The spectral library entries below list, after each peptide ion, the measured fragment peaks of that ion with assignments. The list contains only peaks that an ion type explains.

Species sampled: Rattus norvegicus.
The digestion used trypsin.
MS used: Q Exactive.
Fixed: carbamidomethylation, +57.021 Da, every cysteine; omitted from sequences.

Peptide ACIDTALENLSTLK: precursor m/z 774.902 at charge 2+
129.102 [78] y1-H2O+
130.086 [41] y1-NH3+
147.112 [109] y1+
201.124 [44] LS internal
204.080 [218] a2+
217.082 [31] DT internal
232.075 [1000] b2+
246.127 [134] CI-CO internal
260.195 [41] y2+
274.122 [64] CI internal
330.166 [47] IDT internal
345.158 [69] b3+
357.177 [33] LEN internal
361.244 [66] y3+
389.151 [68] CID internal
448.278 [194] y4+
460.186 [55] b4+
543.222 [42] b5-H2O+
561.361 [73] y5+
614.263 [51] b6-H2O+
632.278 [45] b6+
675.405 [101] y6+
786.433 [42] y7-H2O+
804.441 [248] y7+
917.528 [324] y8+
988.563 [271] y9+
1089.617 [294] y10+
1186.632 [53] y11-H2O+
1204.637 [493] y11+
1299.711 [44] y12-H2O+
1317.727 [380] y12+
Match confidence: 0.99